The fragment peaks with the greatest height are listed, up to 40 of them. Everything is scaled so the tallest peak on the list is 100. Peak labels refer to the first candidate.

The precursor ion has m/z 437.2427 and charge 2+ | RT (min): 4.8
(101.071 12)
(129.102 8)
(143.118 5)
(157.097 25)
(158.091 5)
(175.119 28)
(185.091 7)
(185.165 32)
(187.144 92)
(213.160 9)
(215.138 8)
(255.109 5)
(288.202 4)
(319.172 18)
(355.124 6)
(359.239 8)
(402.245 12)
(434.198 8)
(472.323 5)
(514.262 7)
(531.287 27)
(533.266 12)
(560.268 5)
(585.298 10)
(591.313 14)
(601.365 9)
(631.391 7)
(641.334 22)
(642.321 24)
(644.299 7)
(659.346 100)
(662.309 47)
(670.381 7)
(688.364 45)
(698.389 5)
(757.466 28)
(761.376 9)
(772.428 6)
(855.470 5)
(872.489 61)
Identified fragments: 175.119 (y1+ +R); 288.202 (y2+ +L); 402.245 (y3+ +N); 531.287 (y4+ +E); 659.346 (y5+ +Q); 772.428 (y6+ +L); 215.138 (b2+ +TL); 158.091 (y1-NH3+); 514.262 (y4-NH3+); 641.334 (y5-H2O+); 642.321 (y5-NH3+); 187.144 (a2+); 101.071 (Imm-Q)
Proposed peptides:
1. TLQENLR	99%
PTMs: none | Formula: C36H64N12O13 | Precursor error: -0.8 ppm | Intensity explained: 46% | Measured neutral mass: 872.471 Da | Order not shown by the fragments: none

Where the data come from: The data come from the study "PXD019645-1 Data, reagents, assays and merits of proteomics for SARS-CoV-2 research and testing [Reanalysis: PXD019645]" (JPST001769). Proteins were cut into peptides with trypsin. The mass spectrometer used for acquisition was Orbitrap Fusion Lumos.